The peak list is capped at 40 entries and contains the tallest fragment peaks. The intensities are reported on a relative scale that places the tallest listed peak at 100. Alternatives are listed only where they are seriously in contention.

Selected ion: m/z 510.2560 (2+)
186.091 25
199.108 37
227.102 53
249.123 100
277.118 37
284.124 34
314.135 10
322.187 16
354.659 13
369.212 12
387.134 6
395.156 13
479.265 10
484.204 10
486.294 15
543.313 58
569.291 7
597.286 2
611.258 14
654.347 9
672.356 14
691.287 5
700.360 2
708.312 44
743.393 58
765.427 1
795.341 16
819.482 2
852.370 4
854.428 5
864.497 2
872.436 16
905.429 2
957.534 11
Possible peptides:
  FEAEGPEIK (confidence 99%)
PTMs: none
Theoretical neutral mass: 1018.4971 Da
Precursor mass error: +0.3 ppm
Matched intensity: 66%
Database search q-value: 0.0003
Residues whose order the peaks leave open: P6-K9
Interpreted peaks:
ion	m/z
y4	486.294
y5	543.313
y6	672.356
y7	743.393
y8	872.436
b2	277.118
y6-H2O	654.347
y8-H2O	854.428
a2	249.123
int. PE-CO	199.108
int. PE	227.102
int. EGP	284.124

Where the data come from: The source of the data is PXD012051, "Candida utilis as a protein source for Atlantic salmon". The material is from Salmo salar. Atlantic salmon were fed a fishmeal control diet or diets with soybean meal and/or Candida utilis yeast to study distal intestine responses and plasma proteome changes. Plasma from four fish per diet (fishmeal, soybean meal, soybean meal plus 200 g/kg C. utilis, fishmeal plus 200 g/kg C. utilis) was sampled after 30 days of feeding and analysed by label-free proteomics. The protease used was trypsin. The spectra were recorded on Q Exactive.